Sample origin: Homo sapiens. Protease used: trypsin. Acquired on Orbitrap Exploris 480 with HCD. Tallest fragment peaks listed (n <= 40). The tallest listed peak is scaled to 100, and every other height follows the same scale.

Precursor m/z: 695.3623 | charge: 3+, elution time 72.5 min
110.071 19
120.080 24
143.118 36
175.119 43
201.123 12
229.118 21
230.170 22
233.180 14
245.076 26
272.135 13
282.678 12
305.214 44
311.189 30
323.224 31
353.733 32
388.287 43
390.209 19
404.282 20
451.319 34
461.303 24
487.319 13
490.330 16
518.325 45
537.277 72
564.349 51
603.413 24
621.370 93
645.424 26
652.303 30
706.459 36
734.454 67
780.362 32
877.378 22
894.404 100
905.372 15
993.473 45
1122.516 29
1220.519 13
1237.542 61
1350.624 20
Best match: MK(tmtpro)GLIDEVNQDFTNR
Confidence: high
Mass error: -2.0 ppm | Explained intensity: 72% | Backbone bonds with an ion: 12 of 14 | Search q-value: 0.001 | From protein: Fibrinogen alpha chain (FGA, P02671) | Position in protein: 70-84 | Protein's organism: Homo sapiens | Observed mass: 2083.065 Da
Peak annotations: 894.404 y7, 621.370 b3, 537.277 y4, 734.454 b4, 1237.542 y10, 564.349 b2, 993.473 y8, 305.214 intact tag, 175.119 y1, 706.459 a4, 780.362 y6, 652.303 y5, 311.189 b3++, 1122.516 y9, 245.076 internal-DE, 603.413 internal-K(tmtpro)GL, 120.080 F immonium, 877.378 y7-NH3, 229.118 internal-ID, 1350.624 y11, 390.209 y3, 490.330 internal-K(tmtpro)G, 272.135 y2-NH3, 1220.519 y10-NH3, 201.123 internal-ID-CO, 282.678 b2++